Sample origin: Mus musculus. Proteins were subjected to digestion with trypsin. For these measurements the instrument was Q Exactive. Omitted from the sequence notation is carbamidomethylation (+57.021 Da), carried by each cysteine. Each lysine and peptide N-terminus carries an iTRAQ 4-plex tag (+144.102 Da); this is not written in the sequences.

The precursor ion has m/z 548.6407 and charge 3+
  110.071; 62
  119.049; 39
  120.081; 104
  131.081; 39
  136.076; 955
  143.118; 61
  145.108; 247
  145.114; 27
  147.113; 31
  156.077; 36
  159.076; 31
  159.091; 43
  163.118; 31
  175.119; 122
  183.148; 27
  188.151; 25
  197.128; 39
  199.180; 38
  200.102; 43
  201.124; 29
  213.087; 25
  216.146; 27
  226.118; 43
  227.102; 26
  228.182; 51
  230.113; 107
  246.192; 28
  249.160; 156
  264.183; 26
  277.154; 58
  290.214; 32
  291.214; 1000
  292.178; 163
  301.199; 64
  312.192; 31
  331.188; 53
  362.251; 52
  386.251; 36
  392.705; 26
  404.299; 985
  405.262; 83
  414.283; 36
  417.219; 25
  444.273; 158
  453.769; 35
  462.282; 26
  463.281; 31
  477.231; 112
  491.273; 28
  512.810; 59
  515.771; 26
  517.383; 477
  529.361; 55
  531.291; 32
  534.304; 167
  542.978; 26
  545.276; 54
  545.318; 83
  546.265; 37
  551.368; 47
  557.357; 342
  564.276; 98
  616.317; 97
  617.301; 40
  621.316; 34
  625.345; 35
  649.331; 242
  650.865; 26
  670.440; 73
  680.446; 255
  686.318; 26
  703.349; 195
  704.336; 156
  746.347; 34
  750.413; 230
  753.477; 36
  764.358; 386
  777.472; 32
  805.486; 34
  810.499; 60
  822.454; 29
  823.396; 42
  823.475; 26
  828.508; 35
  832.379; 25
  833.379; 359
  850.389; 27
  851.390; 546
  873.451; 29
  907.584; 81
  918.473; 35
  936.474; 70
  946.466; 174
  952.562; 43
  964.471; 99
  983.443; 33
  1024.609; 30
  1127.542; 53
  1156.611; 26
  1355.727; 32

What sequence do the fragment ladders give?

The uncharged mass of the precursor at m/z 548.6407 (3+) is 1642.900 Da.

The y-ion series, read from the C-terminus, with a start of 19.018 (water plus a proton):
y1 291.214: +272.196 = K(+144.10)
y2 404.299: +113.085 = L/I
y3 517.383: +113.084 = L/I
y4 680.446: +163.063 = Y
From the end of the y ladder to the whole peptide (MH+): 963.46 = an unresolved gap

Reading from the N-terminal end, the b series starts at a proton (1.007):
b1 292.178: +291.171 = F with the terminal +144.10
b2 405.262: +113.084 = L/I
b3 534.304: +129.042 = E
b4 649.331: +115.027 = D
b5 764.358: +115.027 = D
b6 851.390: +87.032 = S
b7 964.471: +113.081 = L/I
b8 1127.542: +163.071 = Y
Interval from the last b ion to the full peptide (MH+ less H2O): 498.35 = an unresolved gap

So the match is FLEDDSLYLLK, and its mass works out to 1642.906 Da. The mass differences alone cannot distinguish L from I.

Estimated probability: 0.99
Peak annotations:
291.214 y1
404.299 y2
517.383 y3
680.446 y4
292.178 b1
405.262 b2
534.304 b3
649.331 b4
764.358 b5
851.390 b6
964.471 b7
1127.542 b8
746.347 b5-18
833.379 b6-18
946.466 b7-18
264.183 a1
823.396 a6
936.474 a7
201.124 internal SL
249.160 internal LY-28
277.154 internal LY
120.081 immonium F
136.076 immonium Y
145.108 cleaved tag